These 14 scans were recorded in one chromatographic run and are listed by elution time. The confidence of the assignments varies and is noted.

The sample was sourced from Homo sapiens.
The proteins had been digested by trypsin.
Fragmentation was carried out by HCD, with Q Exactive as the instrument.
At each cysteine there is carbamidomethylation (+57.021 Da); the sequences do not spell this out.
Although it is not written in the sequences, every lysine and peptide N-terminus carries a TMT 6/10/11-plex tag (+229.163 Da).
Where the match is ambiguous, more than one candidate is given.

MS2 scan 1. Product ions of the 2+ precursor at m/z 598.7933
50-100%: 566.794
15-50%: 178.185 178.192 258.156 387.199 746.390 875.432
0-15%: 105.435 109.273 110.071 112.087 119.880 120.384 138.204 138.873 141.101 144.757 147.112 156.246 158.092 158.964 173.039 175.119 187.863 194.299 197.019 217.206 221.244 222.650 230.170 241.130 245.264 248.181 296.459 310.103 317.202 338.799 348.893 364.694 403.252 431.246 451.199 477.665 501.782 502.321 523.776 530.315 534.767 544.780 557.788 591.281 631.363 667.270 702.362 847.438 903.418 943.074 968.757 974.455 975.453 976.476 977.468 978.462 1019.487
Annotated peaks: 112.087 imm R-NH3 | 158.092 y(1)-NH3 | 175.119 y(1) | 230.170 intact tag | 258.156 y(2)-CH4SO | 317.202 b(1) | 387.199 y(3)-CH4SO | 403.252 a(2) | 431.246 b(2) | 451.199 y(3) | 502.321 a(3) | 530.315 b(3) | 566.794 precursor-CH4SO^2+ | 631.363 b(4) | 667.270 y(5) | 746.390 b(5) | 847.438 a(6) | 875.432 b(6)
Rank 1: SNVTDEM[Oxidation]R (0.99)
PTMs: oxidation on M7; Intensity explained: 58%; Protein's organism: Homo sapiens

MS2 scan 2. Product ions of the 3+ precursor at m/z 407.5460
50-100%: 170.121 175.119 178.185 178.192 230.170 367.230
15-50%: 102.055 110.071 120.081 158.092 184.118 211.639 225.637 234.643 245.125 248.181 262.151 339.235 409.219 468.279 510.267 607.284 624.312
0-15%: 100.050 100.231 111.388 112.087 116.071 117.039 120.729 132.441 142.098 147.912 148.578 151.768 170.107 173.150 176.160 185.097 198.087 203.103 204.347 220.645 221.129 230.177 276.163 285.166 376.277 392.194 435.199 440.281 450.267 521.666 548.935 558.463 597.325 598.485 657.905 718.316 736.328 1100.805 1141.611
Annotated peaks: 102.055 imm E | 110.071 imm H | 112.087 imm R-NH3 | 120.081 imm F | 158.092 y(1)-NH3 | 175.119 y(1) | 184.118 b(1)^2+ | 225.637 b(2)-H2O^2+ | 230.170 intact tag | 234.643 b(2)^2+ | 245.125 y(2)-NH3 | 262.151 y(2) | 339.235 a(1) | 367.230 b(1) | 392.194 y(3)-NH3 | 409.219 y(3) | 440.281 a(2) | 450.267 b(2)-H2O | 468.279 b(2) | 510.267 y(4) | 597.325 b(3) | 607.284 y(5)-NH3 | 624.312 y(5) | 736.328 y(6)-NH3
Rank 1: HTENTFSR (0.99)
PTMs: only the fixed ones; Intensity explained: 60%; Protein's organism: Homo sapiens

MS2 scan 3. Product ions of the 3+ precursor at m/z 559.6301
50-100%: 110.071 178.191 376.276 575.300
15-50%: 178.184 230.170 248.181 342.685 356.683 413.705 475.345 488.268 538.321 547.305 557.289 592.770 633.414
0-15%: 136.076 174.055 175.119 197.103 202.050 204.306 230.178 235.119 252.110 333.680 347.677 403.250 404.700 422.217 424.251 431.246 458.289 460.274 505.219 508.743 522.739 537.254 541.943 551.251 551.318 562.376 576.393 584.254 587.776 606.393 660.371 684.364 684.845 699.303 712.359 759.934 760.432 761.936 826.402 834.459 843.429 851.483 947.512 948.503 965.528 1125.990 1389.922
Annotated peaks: 110.071 imm H | 230.170 intact tag | 252.110 HN internal | 347.677 b(6)-H2O^2+ | 356.683 b(6)^2+ | 376.276 y(1) | 403.250 a(3) | 404.700 b(7)-H2O^2+ | 413.705 b(7)^2+ | 431.246 b(3) | 460.274 a(4) | 475.345 y(2) | 488.268 b(4) | 522.739 b(8)^2+ | 547.305 a(5) | 551.251 b(9)^2+ | 557.289 b(5)-H2O | 575.300 b(5) | 576.393 y(3) | 592.770 b(10)-H2O^2+ | 633.414 y(4) | 684.364 a(6) | 712.359 b(6) | 826.402 b(7) | 834.459 y(5)-NH3 | 851.483 y(5) | 947.512 y(6)-H2O | 948.503 y(6)-NH3 | 965.528 y(6)
Rank 1: GGSGSHNW[Dioxidation]GTVK (0.90)
PTMs: dioxidation on W8; Intensity explained: 64%; Protein's organism: Homo sapiens

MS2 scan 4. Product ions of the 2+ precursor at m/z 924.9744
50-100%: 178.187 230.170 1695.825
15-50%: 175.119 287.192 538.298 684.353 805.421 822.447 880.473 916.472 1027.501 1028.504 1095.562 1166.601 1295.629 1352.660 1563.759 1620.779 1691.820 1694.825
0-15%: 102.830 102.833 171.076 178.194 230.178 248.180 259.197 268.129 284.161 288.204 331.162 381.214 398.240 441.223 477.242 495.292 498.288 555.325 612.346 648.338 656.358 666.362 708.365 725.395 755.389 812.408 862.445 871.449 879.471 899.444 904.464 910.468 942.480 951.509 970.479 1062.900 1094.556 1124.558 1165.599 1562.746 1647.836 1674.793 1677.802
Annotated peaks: 175.119 y(1) | 230.170 intact tag | 259.197 a(1) | 268.129 GPP[Oxidation] internal | 284.161 P[Oxidation]GL internal | 287.192 b(1) | 288.204 y(2) | 381.214 PP[Oxidation]GL internal | 498.288 b(3) | 538.298 y(5)-NH3 | 555.325 y(5) | 612.346 y(6) | 656.358 a(5) | 684.353 b(5) | 708.365 y(7)-NH3 | 725.395 y(7) | 755.389 b(6) | 805.421 y(8)-NH3 | 812.408 b(7) | 822.447 y(8) | 862.445 y(9)-NH3 | 871.449 a(8) | 879.471 y(9) | 880.473 y(9) isotope | 899.444 b(8) | 942.480 a(9) | 970.479 b(9) | 1027.501 b(10) | 1094.556 y(12) | 1124.558 b(11) | 1165.599 y(13) | 1562.746 y(17)
Rank 1: GPNGEAGSAGPP[Oxidation]GPP[Oxidation]GLR (0.70)

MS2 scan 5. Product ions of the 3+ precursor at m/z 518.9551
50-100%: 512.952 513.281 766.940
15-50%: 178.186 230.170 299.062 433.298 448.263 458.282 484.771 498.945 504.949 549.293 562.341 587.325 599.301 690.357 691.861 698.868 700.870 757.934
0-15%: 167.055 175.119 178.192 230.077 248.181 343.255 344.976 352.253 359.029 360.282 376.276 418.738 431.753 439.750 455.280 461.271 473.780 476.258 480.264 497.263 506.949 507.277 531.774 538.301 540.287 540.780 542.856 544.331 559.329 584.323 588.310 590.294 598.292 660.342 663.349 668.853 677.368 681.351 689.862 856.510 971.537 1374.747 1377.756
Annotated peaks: 230.170 intact tag | 343.255 b(1) | 376.276 y(1) | 433.298 y(2) | 458.282 b(2) | 476.258 y(6)-NH3^2+ | 484.771 y(6)^2+ | 497.263 b(6)^2+ | 512.952 precursor-H2O^3+ | 513.281 precursor-NH3^3+ | 540.287 y(7)-H2O^2+ | 540.780 y(7)-NH3^2+ | 544.331 y(3)-H2O | 549.293 y(7)^2+ | 559.329 a(3) | 562.341 y(3) | 587.325 b(3) | 590.294 b(8)^2+ | 598.292 y(8)-NH3^2+ | 856.510 b(5)
Rank 1: LDELRDEGK plus a sodium ion in place of a proton (+21.982 Da), site not determined (0.90)
Protein's organism: Homo sapiens

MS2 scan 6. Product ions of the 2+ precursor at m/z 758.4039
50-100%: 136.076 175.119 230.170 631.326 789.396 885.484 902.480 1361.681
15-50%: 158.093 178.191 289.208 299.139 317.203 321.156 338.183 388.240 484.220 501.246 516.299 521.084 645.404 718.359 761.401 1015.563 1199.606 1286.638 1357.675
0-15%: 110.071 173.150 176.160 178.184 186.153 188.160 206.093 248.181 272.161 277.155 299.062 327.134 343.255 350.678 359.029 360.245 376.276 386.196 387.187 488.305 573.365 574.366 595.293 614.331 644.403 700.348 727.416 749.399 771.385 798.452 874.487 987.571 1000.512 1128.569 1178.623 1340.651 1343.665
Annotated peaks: 136.076 imm Y | 158.093 y(1)-NH3 | 175.119 y(1) | 230.170 intact tag | 272.161 SAL internal | 277.155 LY internal | 289.208 a(1) | 299.139 YY-CO internal | 317.203 b(1) | 321.156 y(2)-NH3 | 327.134 YY internal | 338.183 y(2) | 360.245 a(2) | 387.187 DSAL internal | 388.240 b(2) | 484.220 y(3)-NH3 | 488.305 a(3) | 501.246 y(3) | 516.299 b(3) | 614.331 y(4) | 631.326 b(4) | 700.348 b(5)-H2O | 718.359 b(5) | 727.416 y(5) | 749.399 precursor-H2O^2+ | 761.401 a(6) | 771.385 b(6)-H2O | 789.396 b(6) | 798.452 y(6) | 874.487 a(7) | 885.484 y(7) | 902.480 b(7) | 987.571 a(8) | 1000.512 y(8) | 1015.563 b(8) | 1128.569 y(9) | 1178.623 b(9) | 1199.606 y(10)
Rank 1: SAQDSALLYYR (0.99)
PTMs: only the fixed ones; Intensity explained: 71%; Protein's organism: Homo sapiens

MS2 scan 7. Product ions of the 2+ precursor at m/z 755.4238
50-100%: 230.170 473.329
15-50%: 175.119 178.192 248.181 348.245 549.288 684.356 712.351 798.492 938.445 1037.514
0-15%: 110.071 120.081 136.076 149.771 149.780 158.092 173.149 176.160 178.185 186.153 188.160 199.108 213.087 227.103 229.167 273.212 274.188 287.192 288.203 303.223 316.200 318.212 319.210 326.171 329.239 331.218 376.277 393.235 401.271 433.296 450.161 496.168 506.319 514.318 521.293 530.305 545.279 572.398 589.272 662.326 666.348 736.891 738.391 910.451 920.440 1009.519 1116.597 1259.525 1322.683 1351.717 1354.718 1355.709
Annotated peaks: 136.076 imm Y | 199.108 PE-CO internal | 227.103 PE internal | 230.170 intact tag | 303.223 a(1) | 326.171 PEV internal | 331.218 b(1) | 376.277 y(1) | 473.329 y(2) | 521.293 a(2) | 549.288 b(2) | 572.398 y(3) | 684.356 a(3) | 712.351 b(3) | 798.492 y(5) | 910.451 a(5) | 920.440 b(5)-H2O | 938.445 b(5) | 1009.519 a(6) | 1037.514 b(6)
Rank 1: TW[Dioxidation]YPEVPK (0.90)
PTMs: dioxidation on W2; Intensity explained: 62%; Protein's organism: Homo sapiens

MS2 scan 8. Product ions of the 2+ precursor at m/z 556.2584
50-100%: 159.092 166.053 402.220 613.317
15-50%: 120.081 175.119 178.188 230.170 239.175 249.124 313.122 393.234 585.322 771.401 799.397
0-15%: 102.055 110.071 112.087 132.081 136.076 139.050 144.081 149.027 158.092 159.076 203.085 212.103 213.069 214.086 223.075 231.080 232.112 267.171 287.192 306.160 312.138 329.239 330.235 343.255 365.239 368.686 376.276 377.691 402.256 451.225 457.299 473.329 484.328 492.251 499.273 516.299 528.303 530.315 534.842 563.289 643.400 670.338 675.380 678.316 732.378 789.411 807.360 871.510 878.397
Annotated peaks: 102.055 y(1)-CH4SO | 120.081 imm F | 159.092 imm W | 166.053 y(1) | 212.103 PN internal | 230.170 intact tag | 249.124 y(2)-CH4SO | 287.192 b(1) | 313.122 y(2) | 402.220 b(2) | 499.273 b(3) | 585.322 a(4) | 613.317 b(4) | 771.401 a(5) | 799.397 b(5)
Rank 1: GDPNWFM[Oxidation] (0.99)
PTMs: oxidation on M7; Intensity explained: 60%; Protein's organism: Homo sapiens

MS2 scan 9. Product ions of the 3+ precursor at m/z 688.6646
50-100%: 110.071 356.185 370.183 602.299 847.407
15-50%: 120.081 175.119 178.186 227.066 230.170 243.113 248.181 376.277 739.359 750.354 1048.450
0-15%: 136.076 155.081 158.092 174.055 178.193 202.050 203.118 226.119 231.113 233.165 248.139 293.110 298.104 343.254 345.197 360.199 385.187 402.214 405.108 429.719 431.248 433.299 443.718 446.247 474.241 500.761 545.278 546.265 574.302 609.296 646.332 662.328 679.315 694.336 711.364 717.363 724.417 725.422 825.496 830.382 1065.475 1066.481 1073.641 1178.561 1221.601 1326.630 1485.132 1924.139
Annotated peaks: 110.071 imm H | 120.081 imm F | 155.081 PG internal | 158.092 y(1)-NH3 | 175.119 y(1) | 230.170 intact tag | 345.197 b(1) | 360.199 y(3) | 370.183 b(5)^2+ | 443.718 b(6)^2+ | 446.247 a(2) | 474.241 b(2) | 545.278 b(3) | 546.265 y(5) | 574.302 a(4) | 602.299 b(4) | 609.296 b(8)^2+ | 711.364 a(5) | 739.359 b(5) | 750.354 y(7) | 830.382 y(8)-NH3 | 847.407 y(8) | 1048.450 y(9)-NH3 | 1065.475 y(9) | 1178.561 y(10)
Rank 1: DEAGHFLW[Dioxidation]PGFGENAR (0.90)
PTMs: dioxidation on W8; Intensity explained: 56%; Protein's organism: Homo sapiens

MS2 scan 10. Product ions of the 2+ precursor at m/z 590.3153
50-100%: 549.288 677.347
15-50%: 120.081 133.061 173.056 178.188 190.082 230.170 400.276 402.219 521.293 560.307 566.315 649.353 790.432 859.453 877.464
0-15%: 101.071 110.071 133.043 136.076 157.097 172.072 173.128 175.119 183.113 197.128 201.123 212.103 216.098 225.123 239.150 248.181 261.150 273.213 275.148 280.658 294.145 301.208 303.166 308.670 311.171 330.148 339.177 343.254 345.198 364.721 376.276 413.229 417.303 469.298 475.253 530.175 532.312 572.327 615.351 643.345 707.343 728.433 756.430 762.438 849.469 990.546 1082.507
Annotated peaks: 101.071 imm Q | 120.081 imm F | 133.061 y(1) | 172.072 y(2)-H2O | 173.056 y(2)-NH3 | 173.128 LS-CO internal | 183.113 LS-H2O internal | 190.082 y(2) | 201.123 LS internal | 230.170 intact tag | 303.166 y(3) | 345.198 b(1) | 402.219 b(2) | 521.293 a(3) | 549.288 b(3) | 649.353 a(4) | 677.347 b(4) | 762.438 a(5) | 790.432 b(5) | 849.469 a(6) | 859.453 b(6)-H2O | 877.464 b(6) | 990.546 b(7)
Rank 1: DGFQLSLGN (0.99)
PTMs: only the fixed ones; Intensity explained: 64%; Protein's organism: Homo sapiens

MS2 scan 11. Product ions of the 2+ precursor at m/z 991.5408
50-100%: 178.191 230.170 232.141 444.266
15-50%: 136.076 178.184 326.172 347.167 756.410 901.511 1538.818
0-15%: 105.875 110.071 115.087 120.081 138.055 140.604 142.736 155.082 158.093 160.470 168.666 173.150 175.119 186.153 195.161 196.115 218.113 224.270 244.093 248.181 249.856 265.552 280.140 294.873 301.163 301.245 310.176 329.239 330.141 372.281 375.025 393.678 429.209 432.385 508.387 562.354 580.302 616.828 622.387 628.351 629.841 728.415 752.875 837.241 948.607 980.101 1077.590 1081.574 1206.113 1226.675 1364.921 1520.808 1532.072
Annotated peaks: 158.093 y(1)-NH3 | 175.119 y(1) | 230.170 intact tag | 232.141 y(2) | 301.245 a(1) | 326.172 PID internal | 329.239 b(1) | 330.141 y(3)-NH3 | 347.167 y(3) | 429.209 y(4)-NH3 | 444.266 b(2) | 628.351 b(4) | 728.415 a(5) | 756.410 b(5) | 901.511 y(8) | 1081.574 b(8) | 1226.675 y(11) | 1520.808 y(14)-H2O | 1538.818 y(14)
Rank 1: VDPSQPIDLTQLVN[Deamidated]GR (0.99)
PTMs: deamidation on N14; Intensity explained: 55%; Protein's organism: Homo sapiens

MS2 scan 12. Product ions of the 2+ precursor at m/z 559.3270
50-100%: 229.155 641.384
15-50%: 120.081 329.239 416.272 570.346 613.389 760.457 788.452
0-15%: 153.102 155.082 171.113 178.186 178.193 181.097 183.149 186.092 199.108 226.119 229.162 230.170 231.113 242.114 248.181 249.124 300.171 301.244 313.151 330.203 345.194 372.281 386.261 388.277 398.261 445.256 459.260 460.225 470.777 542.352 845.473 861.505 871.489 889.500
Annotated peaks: 120.081 imm F | 155.082 PG internal | 171.113 TP-CO internal | 181.097 TP-H2O internal | 199.108 TP internal | 226.119 PGA internal | 229.155 y(2) | 230.170 intact tag | 231.113 FT-H2O internal | 242.114 SPG internal | 249.124 FT internal | 301.244 a(1) | 313.151 SPGA internal | 329.239 b(1) | 330.203 y(3) | 388.277 a(2) | 398.261 b(2)-H2O | 416.272 b(2) | 459.260 y(4)-H2O | 542.352 a(4) | 570.346 b(4) | 613.389 a(5) | 641.384 b(5) | 760.457 a(6) | 788.452 b(6) | 861.505 a(7) | 871.489 b(7)-H2O | 889.500 b(7)
Rank 1: VSPGAFTPL (0.99)
PTMs: only the fixed ones; Intensity explained: 90%; Protein's organism: Homo sapiens

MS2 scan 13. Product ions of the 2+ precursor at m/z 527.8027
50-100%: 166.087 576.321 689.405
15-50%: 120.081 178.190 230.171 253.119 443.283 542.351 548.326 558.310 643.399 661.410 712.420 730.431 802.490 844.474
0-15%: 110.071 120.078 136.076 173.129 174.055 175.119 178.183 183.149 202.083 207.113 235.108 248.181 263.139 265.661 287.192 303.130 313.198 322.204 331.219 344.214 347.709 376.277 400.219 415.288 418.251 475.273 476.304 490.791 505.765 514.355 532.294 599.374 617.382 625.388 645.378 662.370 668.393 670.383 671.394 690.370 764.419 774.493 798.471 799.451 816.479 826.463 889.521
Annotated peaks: 120.081 imm F | 166.087 y(1) | 230.171 intact tag | 235.108 y(2)-H2O | 253.119 y(2) | 331.219 b(1) | 418.251 b(2) | 475.273 b(3) | 548.326 a(4) | 558.310 b(4)-H2O | 576.321 b(4) | 661.410 a(5) | 671.394 b(5)-H2O | 689.405 b(5) | 774.493 a(6) | 802.490 b(6) | 889.521 b(7)
Rank 1: TSGTLISF (0.99)
PTMs: only the fixed ones; Intensity explained: 53%; Protein's organism: Homo sapiens

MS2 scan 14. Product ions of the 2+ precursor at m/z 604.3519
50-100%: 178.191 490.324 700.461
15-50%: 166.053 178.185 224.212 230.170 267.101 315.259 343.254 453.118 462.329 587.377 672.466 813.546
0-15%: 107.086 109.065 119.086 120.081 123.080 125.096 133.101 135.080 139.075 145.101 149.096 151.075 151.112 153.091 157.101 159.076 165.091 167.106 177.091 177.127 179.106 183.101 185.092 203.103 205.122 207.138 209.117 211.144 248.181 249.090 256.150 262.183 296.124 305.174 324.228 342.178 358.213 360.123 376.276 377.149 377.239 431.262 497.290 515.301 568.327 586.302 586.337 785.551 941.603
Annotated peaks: 120.081 imm F | 166.053 y(1) | 203.103 y(2)-CH4SO | 211.144 PL internal | 230.170 intact tag | 249.090 y(2)-H2O | 267.101 y(2) | 315.259 a(1) | 324.228 PLI internal | 343.254 b(1) | 358.213 FPL internal | 377.149 y(3)-H2O | 462.329 a(2) | 490.324 b(2) | 587.377 b(3) | 672.466 a(4) | 700.461 b(4) | 785.551 a(5) | 813.546 b(5) | 941.603 b(6)
Rank 1: LFPLIQTM[Oxidation] (0.99)
PTMs: oxidation on M8; Intensity explained: 56%; Protein's organism: Homo sapiens